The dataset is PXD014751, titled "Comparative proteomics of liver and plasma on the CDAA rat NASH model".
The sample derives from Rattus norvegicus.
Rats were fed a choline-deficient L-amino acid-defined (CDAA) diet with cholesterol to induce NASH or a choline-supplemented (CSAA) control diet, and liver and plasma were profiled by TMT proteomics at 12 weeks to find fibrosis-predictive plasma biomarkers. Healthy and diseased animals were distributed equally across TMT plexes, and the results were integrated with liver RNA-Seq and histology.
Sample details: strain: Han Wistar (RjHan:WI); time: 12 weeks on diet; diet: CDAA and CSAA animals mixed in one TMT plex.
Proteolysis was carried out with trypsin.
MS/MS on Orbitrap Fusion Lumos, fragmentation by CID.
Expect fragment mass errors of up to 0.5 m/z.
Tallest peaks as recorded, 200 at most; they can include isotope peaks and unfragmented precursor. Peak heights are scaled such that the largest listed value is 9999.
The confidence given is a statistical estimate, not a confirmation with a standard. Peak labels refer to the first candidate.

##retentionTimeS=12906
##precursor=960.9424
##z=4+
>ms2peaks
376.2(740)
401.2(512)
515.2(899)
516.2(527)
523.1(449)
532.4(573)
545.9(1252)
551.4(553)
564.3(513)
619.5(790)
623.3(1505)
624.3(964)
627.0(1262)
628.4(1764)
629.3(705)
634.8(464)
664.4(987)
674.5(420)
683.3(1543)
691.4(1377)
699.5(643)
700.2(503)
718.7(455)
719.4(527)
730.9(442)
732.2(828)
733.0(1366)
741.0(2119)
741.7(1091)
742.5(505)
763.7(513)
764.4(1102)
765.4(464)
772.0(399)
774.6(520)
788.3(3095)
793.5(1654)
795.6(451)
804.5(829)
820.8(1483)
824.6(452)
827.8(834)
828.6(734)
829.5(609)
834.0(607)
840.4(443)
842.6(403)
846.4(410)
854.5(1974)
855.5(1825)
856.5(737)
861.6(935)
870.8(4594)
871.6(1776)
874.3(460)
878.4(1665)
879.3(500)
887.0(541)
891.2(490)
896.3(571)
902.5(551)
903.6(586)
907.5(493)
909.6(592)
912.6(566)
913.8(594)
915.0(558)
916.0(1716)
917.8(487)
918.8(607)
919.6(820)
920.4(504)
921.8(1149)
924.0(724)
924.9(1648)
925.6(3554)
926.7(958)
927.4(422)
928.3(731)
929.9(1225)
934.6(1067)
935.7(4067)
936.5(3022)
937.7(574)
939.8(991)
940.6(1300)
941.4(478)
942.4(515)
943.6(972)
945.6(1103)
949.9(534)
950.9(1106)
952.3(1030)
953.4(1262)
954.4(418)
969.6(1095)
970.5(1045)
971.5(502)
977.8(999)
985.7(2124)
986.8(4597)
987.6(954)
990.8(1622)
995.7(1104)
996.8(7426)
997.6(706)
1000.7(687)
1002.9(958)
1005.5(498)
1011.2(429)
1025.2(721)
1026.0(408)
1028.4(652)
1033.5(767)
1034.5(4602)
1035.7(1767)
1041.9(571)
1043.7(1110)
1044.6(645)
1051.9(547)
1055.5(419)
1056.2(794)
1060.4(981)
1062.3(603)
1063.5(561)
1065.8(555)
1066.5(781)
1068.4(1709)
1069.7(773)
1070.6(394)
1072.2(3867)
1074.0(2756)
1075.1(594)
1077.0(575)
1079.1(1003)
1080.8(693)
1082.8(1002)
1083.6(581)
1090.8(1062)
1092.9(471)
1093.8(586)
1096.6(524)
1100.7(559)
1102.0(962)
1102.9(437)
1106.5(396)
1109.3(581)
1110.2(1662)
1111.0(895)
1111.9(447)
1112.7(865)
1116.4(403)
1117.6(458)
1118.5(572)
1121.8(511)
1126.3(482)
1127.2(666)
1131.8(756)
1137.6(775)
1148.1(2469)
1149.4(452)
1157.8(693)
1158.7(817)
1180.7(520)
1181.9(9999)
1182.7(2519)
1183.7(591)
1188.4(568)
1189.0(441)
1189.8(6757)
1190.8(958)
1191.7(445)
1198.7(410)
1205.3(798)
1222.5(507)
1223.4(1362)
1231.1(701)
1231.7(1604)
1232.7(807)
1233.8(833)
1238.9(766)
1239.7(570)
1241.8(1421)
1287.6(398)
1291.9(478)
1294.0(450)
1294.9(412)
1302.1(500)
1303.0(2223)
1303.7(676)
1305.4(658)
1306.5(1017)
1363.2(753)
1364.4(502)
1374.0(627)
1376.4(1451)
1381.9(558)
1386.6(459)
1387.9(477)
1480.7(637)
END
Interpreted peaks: 401.2 y3+ +PER, 515.2 y4+ +N, 628.4 y5+ +L, 854.5 y7+ +LL, 969.6 y8+ +D, 1068.4 y9+ +V, 1231.7 y10+ +Y, 921.8 y16++, 986.8 y17++ +E, 1376.4 y23++, 623.3 b3+ +(tmt)-YDD, 953.4 b6+ +SQD, 545.9 b7++ +H, 935.7 b13++, 870.8 b20+++, 996.8 b23+++ +YVD, 1034.5 b24+++ +L, 1072.2 b25+++ or b7-H2O+, 629.3 y5+ isotope, 954.4 b6+ isotope, 1232.7 y10+ isotope
Sequences that fit: {"(tmt)-YDDSQDHFC(cam)ELDDERSPAAQ(deam)YVDLLLNPER": 0.25, "(tmt)-YDDSQ(deam)DHFC(cam)ELDDERSPAAQYVDLLLNPER": 0.10, "(tmt)-YDDSQDHFC(cam)ELDDERSPAAQYVDLLLNPER at M+1": 0.10, "anything else": 0.55}
Measured neutral mass: 3839.740 Da